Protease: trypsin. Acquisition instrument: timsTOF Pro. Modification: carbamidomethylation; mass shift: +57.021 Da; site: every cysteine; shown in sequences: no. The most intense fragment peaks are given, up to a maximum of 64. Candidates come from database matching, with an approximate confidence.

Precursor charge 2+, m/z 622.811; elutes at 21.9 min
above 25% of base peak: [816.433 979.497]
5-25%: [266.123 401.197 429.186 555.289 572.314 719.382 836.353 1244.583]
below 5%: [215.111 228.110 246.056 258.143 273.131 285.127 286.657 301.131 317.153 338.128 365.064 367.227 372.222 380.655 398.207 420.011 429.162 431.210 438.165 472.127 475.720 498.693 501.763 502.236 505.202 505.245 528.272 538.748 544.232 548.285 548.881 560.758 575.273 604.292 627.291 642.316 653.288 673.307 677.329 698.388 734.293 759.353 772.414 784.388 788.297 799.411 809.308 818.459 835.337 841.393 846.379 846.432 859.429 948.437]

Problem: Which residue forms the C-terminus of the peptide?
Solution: Arginine, i.e. R.

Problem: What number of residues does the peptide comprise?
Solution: Number of residues: 11.

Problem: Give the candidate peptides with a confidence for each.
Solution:
* AGHYPFPATQR, probability 0.99

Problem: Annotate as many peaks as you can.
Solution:
266.12 → b(3)
286.66 → y(5) 2+
301.13 → int HY
429.19 → b(4)
505.25 → int YPFP
555.29 → y(5)-NH3
572.31 → y(5)
673.31 → b(6)
719.38 → y(6)
799.41 → y(7)-NH3
816.43 → y(7)
841.39 → b(8)
979.50 → y(8)

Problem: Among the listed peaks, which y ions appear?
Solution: y5, y6, y7 and y8.